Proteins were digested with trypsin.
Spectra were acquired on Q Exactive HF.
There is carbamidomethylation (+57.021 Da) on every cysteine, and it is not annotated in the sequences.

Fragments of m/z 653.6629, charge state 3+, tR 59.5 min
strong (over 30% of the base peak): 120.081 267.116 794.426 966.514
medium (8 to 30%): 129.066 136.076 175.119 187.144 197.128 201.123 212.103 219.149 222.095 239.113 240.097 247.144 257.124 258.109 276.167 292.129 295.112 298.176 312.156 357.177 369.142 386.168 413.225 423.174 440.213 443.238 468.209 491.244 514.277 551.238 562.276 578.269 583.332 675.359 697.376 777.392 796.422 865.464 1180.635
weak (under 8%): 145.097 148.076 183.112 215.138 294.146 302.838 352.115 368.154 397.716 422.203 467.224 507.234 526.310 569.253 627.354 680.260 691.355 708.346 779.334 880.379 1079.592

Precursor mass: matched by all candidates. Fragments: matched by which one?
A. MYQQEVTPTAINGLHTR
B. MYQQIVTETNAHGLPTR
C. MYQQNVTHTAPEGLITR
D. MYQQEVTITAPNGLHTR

Option D: MYQQEVTITAPNGLHTR. In terms of matched b and y ions, the counts are 14 for A, 7 for B, 5 for C and 18 for D.

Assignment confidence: 99%
Fragment annotation: 136.076: imm Y; 175.119: y(1); 183.112: VT-H2O internal; 187.144: TI-CO internal; 197.128: TI-H2O internal; 201.123: VT internal; 212.103: PN internal; 215.138: TI internal; 239.113: HT internal; 240.097: QE-H2O internal; 257.124: QQ internal; 258.109: QE internal; 267.116: a(2); 276.167: y(2); 292.129: YQ internal; 295.112: b(2); 357.177: QEV internal; 368.154: QQE-H2O internal; 386.168: QQE internal; 397.716: y(7)^2+; 413.225: y(3); 423.174: b(3); 526.310: y(4); 551.238: b(4); 583.332: y(5); 680.260: b(5); 697.376: y(6); 777.392: y(7)-NH3; 779.334: b(6); 794.426: y(7); 865.464: y(8); 880.379: b(7); 966.514: y(9); 1079.592: y(10); 1180.635: y(11)